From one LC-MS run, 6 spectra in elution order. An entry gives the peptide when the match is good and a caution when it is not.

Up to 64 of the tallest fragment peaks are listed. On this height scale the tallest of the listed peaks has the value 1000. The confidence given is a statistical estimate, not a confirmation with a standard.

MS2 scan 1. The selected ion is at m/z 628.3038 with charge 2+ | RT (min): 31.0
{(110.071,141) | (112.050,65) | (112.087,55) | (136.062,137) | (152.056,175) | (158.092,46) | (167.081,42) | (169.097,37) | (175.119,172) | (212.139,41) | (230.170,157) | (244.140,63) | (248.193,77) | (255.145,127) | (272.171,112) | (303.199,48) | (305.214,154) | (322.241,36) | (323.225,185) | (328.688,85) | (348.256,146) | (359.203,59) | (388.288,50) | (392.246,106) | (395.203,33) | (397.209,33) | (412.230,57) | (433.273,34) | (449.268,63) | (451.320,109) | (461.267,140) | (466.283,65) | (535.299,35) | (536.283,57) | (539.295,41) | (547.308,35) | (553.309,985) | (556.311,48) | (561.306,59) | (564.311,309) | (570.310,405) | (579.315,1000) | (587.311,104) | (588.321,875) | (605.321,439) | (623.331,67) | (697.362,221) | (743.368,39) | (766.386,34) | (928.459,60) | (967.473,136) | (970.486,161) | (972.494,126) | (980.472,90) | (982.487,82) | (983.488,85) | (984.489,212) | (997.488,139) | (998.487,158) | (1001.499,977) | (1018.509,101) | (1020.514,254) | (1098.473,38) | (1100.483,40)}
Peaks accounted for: 175.12 (y1) | 272.17 (y2) | 359.20 (y3) | 553.31 (y5) | 392.25 (b1) | 449.27 (b2) | 158.09 (y1-NH3) | 255.15 (y2-NH3) | 535.30 (y5-H2O) | 536.28 (y5-NH3) | 766.39 (y8-H3PO4) | 605.32 (b4-H3PO4) | 579.32 (parent-H3PO4^2) | 112.09 (immonium R-NH3) | 305.21 (intact tag)
Top candidate: (+304.21)-SGSS(+79.97)PPSPR
Confidence: probable
Other contenders: (+304.21)-SGS(+79.97)SPPSPR (outside chance)
Positional isomers that this scan does not fully resolve.
Modified residues: a TMTpro tag on the N-terminus and phosphorylation on S4
Calculated monoisotopic mass: 1254.5930 Da
Precursor error: +0.0 ppm

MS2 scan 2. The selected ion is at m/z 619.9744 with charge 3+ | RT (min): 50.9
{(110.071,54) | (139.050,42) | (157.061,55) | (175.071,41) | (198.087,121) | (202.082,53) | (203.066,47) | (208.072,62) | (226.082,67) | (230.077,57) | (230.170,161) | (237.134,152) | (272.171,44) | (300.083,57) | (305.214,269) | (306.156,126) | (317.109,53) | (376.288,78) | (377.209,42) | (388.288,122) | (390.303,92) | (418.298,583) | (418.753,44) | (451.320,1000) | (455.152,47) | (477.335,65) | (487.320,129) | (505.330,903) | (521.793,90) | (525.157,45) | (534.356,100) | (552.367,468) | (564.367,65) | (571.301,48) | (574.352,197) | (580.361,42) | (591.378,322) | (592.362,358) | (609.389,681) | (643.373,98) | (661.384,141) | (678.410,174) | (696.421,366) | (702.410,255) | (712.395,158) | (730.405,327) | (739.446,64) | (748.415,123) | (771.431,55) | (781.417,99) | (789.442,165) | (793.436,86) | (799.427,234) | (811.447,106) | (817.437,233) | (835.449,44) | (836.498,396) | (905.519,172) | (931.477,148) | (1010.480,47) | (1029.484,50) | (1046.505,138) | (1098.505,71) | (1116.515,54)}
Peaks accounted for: 451.32 (y1) | 552.37 (y2) | 609.39 (y3) | 696.42 (y4) | 811.45 (y5) | 418.30 (b1) | 505.33 (b2) | 592.36 (b3) | 534.36 (y2-H2O) | 591.38 (y3-H2O) | 678.41 (y4-H2O) | 793.44 (y5-H2O) | 487.32 (b2-H2O) | 574.35 (b3-H2O) | 661.38 (b4-H3PO4) | 748.42 (b5-H3PO4) | 835.45 (b6-H3PO4) | 390.30 (a1) | 477.34 (a2) | 564.37 (a3) | 157.06 (int SS-H2O) | 175.07 (int SS) | 202.08 (int SN) | 203.07 (int DS) | 230.08 (int ND) | 317.11 (int SND) | 305.21 (intact tag)
Top candidate: (+304.21)-LSSS(+79.97)SSNDSGTK(+304.21)
Confidence: uncertain
Other contenders: (+304.21)-LSSSS(+79.97)SNDSGTK(+304.21) (uncertain); (+304.21)-LSSSSS(+79.97)NDSGTK(+304.21) (outside chance)
Positional isomers that this scan does not fully resolve.

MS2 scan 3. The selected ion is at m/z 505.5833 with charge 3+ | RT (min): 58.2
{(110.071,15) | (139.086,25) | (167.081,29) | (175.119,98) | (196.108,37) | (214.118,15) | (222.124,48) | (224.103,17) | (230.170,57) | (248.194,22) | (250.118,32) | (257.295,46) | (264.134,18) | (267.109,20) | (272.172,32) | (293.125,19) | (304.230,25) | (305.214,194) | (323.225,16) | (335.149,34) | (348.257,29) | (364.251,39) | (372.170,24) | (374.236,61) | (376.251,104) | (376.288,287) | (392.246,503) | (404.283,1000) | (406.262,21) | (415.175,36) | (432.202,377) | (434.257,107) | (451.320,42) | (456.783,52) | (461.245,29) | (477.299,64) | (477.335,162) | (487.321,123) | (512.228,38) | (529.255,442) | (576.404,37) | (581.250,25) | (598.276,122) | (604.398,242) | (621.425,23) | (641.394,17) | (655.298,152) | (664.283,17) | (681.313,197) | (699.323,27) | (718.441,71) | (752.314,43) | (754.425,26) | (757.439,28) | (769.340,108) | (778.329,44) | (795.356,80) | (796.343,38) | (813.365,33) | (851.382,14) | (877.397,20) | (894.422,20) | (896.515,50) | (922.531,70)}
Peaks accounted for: 175.12 (y1) | 335.15 (y2) | 432.20 (y3) | 529.26 (y4) | 392.25 (b1) | 604.40 (b3) | 718.44 (b4) | 415.18 (y3-NH3) | 512.23 (y4-NH3) | 598.28 (y5-H3PO4) | 699.32 (y6-H3PO4) | 813.37 (y7-H3PO4) | 487.32 (b2-H2O) | 364.25 (a1) | 477.34 (a2) | 576.40 (a3) | 214.12 (int VN) | 305.21 (intact tag)
Top candidate: (+304.21)-SIVNTS(+79.97)PPC(+57.02)R
Confidence: secure
Modified residues: a TMTpro tag on the N-terminus, phosphorylation on S6 and carbamidomethylation on C9
Calculated monoisotopic mass: 1513.7285 Da
Precursor error: -0.3 ppm

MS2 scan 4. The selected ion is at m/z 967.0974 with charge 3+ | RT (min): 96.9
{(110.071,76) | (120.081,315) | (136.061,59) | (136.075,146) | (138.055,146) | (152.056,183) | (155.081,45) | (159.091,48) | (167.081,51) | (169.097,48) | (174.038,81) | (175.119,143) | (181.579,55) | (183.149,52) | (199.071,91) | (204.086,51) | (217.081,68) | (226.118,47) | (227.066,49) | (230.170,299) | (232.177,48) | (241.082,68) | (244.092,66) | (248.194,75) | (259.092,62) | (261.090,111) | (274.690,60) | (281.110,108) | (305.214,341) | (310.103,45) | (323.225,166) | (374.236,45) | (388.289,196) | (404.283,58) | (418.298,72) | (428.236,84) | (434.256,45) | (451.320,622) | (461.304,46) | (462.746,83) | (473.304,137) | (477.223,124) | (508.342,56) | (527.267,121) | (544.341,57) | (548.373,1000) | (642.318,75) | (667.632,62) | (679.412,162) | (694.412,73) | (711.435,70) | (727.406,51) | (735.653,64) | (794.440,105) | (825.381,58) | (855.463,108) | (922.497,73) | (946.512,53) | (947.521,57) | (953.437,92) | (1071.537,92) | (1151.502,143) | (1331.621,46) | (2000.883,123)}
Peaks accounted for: 451.32 (y1) | 548.37 (y2) | 274.69 (y2^2) | 679.41 (y3) | 794.44 (y4) | 922.50 (y5) | 642.32 (b3) | 473.30 (b2-H3PO4) | 544.34 (b3-H3PO4) | 825.38 (b5-H3PO4) | 953.44 (b6-H3PO4) | 136.08 (immonium Y) | 305.21 (intact tag)
Top candidate: (+304.21)-S(+79.97)VAS(+79.97)NQSEMEYSSLQDMPK(+304.21)
Confidence: secure
Modified residues: a TMTpro tag on the N-terminus, phosphorylation on S1, phosphorylation on S4 and a TMTpro tag on K19
Calculated monoisotopic mass: 2898.2715 Da
Precursor error: -0.4 ppm

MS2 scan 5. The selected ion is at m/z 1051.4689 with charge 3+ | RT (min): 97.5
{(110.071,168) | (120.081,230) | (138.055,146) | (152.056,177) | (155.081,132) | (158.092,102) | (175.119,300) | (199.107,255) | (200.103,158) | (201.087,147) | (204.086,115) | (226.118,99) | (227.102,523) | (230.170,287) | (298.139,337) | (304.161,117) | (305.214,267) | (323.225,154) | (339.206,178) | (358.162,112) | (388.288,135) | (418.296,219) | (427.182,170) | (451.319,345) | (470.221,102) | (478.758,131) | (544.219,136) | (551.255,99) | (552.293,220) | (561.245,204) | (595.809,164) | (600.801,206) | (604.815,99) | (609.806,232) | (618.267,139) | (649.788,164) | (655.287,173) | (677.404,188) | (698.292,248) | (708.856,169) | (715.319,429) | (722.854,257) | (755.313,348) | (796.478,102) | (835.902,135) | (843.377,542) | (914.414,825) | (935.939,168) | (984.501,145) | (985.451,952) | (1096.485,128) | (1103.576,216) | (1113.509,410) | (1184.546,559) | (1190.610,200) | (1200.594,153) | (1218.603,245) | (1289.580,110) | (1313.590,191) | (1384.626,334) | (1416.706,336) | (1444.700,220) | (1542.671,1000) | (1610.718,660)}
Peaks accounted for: 175.12 (y1) | 304.16 (y2) | 561.25 (y4) | 618.27 (y5) | 715.32 (y6) | 358.16 (y6^2) | 843.38 (y8) | 914.41 (y9) | 985.45 (y10) | 1113.51 (y11) | 1184.55 (y12) | 1313.59 (y13) | 1384.63 (y14) | 1610.72 (y16) | 1542.67 (b9) | 158.09 (y1-NH3) | 544.22 (y4-NH3) | 698.29 (y6-NH3) | 755.31 (y7-NH3) | 1096.49 (y11-NH3) | 677.40 (b3-H3PO4) | 339.21 (b3-H3PO4^2) | 984.50 (b5-H3PO4) | 1218.60 (b7-H3PO4) | 609.81 (b7-H3PO4^2) | 649.79 (b7-H2O^2) | 1444.70 (b9-H3PO4) | 722.85 (b9-H3PO4^2) | 835.90 (b11-H3PO4^2) | 935.94 (b13-H3PO4^2) | 155.08 (int GP) | 199.11 (int PE-CO) | 200.10 (int AQ) | 201.09 (int EA) | 226.12 (int AGP) | 227.10 (int PE) | 298.14 (int PEA) | 427.18 (int EPEA) | 120.08 (immonium F) | 305.21 (intact tag)
Top candidate: (+304.21)-RFS(+79.97)FC(+57.02)FSPEPEAEAQAAAGPGPC(+57.02)ER
Confidence: probable
Modified residues: a TMTpro tag on the N-terminus, phosphorylation on S3, carbamidomethylation on C5 and carbamidomethylation on C23
Calculated monoisotopic mass: 3151.3854 Da
Precursor error: -0.2 ppm

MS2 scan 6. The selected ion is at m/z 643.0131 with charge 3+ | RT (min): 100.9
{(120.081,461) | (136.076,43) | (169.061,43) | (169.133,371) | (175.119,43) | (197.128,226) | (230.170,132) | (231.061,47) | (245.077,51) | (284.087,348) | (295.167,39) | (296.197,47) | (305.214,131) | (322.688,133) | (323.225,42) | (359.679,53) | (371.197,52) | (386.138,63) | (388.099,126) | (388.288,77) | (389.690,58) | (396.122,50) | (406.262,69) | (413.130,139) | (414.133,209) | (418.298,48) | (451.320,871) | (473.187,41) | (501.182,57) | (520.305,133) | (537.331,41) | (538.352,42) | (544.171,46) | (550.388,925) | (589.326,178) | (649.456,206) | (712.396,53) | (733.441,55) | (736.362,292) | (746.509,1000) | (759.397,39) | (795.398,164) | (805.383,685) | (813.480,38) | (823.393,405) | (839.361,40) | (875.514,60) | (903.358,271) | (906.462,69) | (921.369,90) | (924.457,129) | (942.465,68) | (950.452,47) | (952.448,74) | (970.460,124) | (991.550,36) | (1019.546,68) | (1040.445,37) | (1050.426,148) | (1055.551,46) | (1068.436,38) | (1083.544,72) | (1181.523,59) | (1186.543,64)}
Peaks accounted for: 451.32 (y1) | 550.39 (y2) | 649.46 (y3) | 746.51 (y4) | 406.26 (b1) | 520.31 (b2) | 921.37 (b5) | 1068.44 (b6) | 1181.52 (b7) | 712.40 (y10-H3PO4^2) | 589.33 (b3-H3PO4) | 736.36 (b4-H3PO4) | 823.39 (b5-H3PO4) | 903.36 (b5-H2O) | 970.46 (b6-H3PO4) | 1050.43 (b6-H2O) | 1083.54 (b7-H3PO4) | 1040.45 (a6) | 169.13 (int PV-CO) | 197.13 (int PV) | 296.20 (int PVV) | 120.08 (immonium F) | 305.21 (intact tag)
Top candidate: (+304.21)-TNS(+79.97)M(+15.99)SFLPVVK(+304.21)
Confidence: secure
Modified residues: a TMTpro tag on the N-terminus, phosphorylation on S3, oxidation on M4 and a TMTpro tag on K11
Calculated monoisotopic mass: 1926.0183 Da
Precursor error: -0.4 ppm

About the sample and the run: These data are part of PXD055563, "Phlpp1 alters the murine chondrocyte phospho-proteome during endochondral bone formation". Derived from Mus musculus. The sample: material: chondrocytes; extract: phosphopeptide enriched (Fe-NTA); fraction: 09. For digestion, trypsin was used. Measured on Orbitrap Fusion Lumos.